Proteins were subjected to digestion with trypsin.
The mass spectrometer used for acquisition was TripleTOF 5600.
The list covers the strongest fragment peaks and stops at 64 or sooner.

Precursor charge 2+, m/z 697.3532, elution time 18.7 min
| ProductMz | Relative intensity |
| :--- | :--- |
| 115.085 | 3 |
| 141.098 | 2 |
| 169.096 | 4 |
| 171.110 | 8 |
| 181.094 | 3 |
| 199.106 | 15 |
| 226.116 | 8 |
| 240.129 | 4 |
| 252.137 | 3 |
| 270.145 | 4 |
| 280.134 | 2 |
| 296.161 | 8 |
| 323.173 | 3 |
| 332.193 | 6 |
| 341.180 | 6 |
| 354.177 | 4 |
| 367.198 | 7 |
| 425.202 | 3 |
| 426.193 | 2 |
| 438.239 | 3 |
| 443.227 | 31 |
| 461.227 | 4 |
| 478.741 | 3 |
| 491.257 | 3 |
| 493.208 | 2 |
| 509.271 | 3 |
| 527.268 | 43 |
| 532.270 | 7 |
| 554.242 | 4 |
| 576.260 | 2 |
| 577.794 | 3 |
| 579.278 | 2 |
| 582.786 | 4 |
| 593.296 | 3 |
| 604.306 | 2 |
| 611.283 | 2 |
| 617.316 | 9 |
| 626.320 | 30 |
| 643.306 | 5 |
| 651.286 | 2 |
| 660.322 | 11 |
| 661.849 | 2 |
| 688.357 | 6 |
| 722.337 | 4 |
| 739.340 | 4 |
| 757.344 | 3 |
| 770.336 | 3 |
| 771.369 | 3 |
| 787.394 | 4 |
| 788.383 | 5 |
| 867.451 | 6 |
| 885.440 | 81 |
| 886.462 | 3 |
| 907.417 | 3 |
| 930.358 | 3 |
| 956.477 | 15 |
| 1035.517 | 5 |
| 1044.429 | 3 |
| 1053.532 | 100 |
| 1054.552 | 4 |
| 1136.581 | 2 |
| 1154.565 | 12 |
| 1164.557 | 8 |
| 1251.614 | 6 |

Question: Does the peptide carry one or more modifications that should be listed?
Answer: No, there is none to report.

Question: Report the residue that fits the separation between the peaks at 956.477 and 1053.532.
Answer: The gap amounts to 97.055; the matching residue is proline (P) at residue mass 97.053.

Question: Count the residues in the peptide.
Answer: It contains 15 residues.

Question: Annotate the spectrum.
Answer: 332.193 (y4) | 461.227 (y5 +E) | 532.270 (y6 +A) | 660.322 (y7 +Q) | 788.383 (y8 +Q) | 885.440 (y9 +P) | 443.227 (y9++) | 956.477 (y10 +A) | 478.741 (y10++) | 1053.532 (y11 +P) | 527.268 (y11++) | 1154.565 (y12 +T) | 577.794 (y12++) | 1251.614 (y13 +P) | 626.320 (y13++) | 661.849 (y14++ +A) | 341.180 (b4) | 438.239 (b5 +P) | 509.271 (b6 +A) | 643.306 (y7-NH3) | 771.369 (y8-NH3) | 1035.517 (y11-H2O) | 1136.581 (y12-H2O) | 617.316 (y13-H2O++) | 323.173 (b4-H2O) | 491.257 (b6-H2O) | 115.085 (a2) | 688.357 (precursor-H2O++) | 169.096 (internal AP) | 171.110 (internal PT-CO) | 199.106 (internal PT) | 226.116 (internal PQ) | 270.145 (internal APT) | 296.161 (internal PTP) | 354.177 (internal PQQ) | 367.198 (internal APTP)

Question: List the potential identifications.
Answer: {"AAPTPAPQQAEGGAK": 0.99}

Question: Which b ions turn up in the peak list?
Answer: b4, b5 and b6.

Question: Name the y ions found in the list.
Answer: y4, y5, y6, y7, y8, y9, y10, y11, y12, y13 and y14.

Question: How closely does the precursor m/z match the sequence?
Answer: Calculated m/z 697.3571 implies an error of -5.7 ppm.